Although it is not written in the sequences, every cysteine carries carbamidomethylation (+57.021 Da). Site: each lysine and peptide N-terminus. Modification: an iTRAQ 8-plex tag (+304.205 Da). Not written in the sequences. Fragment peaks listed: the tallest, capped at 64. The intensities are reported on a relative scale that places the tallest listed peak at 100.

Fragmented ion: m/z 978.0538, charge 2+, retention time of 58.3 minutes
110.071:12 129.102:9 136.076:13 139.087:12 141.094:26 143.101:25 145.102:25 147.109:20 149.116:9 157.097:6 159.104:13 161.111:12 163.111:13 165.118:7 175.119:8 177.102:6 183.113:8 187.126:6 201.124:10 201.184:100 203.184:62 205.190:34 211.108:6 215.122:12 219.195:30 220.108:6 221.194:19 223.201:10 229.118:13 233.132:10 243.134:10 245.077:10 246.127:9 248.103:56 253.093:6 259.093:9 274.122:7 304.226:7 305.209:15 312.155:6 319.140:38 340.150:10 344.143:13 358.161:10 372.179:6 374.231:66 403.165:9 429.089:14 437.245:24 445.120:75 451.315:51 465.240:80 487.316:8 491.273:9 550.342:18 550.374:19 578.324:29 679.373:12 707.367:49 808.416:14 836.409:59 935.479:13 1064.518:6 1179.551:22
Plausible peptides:
1. CLEEVEDLIVK, very high, 99%
Elemental formula: C72[13C]14H147N19[15N]2O27S
Mass error: +1.2 ppm
Explained intensity: 31%
Cleavages seen: 8 of 10
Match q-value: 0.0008
Protein: 4-aminobutyrate aminotransferase, mitochondrial (Abat, P50554)
Location: 269-279
Order not fixed by the main ion series: L8-V10
Identified fragments: 451.315 is y(1) +K; 465.240 is b(1) +C; 578.324 is b(2) +L; 707.367 is b(3) +E; 836.409 is b(4) +E; 935.479 is b(5) +V; 1064.518 is b(6) +E; 1179.551 is b(7) +D; 437.245 is a(1); 679.373 is a(3); 808.416 is a(4); 340.150 is int(EEV-H2O); 344.143 is int(VED); 358.161 is int(EEV); 372.179 is int(LEE); 305.209 is cleaved tag

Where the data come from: The sample was obtained from Rattus rattus. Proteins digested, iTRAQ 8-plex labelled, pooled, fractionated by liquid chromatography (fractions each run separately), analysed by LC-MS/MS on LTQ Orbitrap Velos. Recorded for this sample: material: INS-1E insulinoma cells; strain: INS-1E. Digestion was done with trypsin. Setup: LTQ Orbitrap Velos, HCD.